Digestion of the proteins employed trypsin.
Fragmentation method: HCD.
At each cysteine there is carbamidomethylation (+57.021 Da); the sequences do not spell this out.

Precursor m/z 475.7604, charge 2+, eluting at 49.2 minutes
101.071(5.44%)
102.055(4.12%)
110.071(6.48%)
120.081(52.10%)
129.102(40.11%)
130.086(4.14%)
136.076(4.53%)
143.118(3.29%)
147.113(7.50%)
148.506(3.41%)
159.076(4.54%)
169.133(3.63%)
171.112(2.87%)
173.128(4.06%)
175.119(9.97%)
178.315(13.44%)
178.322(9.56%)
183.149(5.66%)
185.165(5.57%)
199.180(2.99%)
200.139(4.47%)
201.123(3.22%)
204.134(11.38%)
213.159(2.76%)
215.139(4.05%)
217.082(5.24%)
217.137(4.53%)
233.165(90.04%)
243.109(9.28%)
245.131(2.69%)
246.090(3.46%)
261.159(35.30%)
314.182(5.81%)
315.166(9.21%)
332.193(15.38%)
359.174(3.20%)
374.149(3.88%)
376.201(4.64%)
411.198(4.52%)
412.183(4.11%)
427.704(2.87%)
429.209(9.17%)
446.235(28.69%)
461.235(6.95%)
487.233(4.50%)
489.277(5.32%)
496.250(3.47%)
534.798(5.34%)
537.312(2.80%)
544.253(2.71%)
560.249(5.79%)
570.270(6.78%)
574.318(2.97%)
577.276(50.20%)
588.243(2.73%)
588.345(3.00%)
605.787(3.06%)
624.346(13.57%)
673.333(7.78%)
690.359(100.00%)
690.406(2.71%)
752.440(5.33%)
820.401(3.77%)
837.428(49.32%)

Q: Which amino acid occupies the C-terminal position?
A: Lysine, i.e. K.

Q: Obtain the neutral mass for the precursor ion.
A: First m/z − 1.00728, then × 2: 949.506 Da.

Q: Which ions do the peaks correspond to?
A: {"101.071": "imm(Q)", "120.081": "imm(F)", "129.102": "y1-H2O", "130.086": "y1-NH3", "147.113": "y1", "204.134": "y2", "217.137": "LM-CO internal", "233.165": "a2", "243.109": "NQ internal", "245.131": "LM internal", "246.090": "MN internal", "261.159": "b2", "314.182": "y3-H2O", "315.166": "y3-NH3", "332.193": "y3", "359.174": "LMN internal", "374.149": "MNQ internal", "429.209": "y4-NH3", "446.235": "y4", "487.233": "LMNQ internal", "560.249": "y5-NH3", "577.276": "y5", "673.333": "y6-NH3", "690.359": "y6", "820.401": "y7-NH3", "837.428": "y7"}

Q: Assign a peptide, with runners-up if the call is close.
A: IFLMNQGK
Certainty: near certain

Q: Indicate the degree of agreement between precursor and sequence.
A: The mass error is +0.8 ppm, as the calculated m/z is 475.7600.

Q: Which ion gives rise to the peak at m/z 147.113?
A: m/z 147.113: y1, the last residue (K), charge 1+.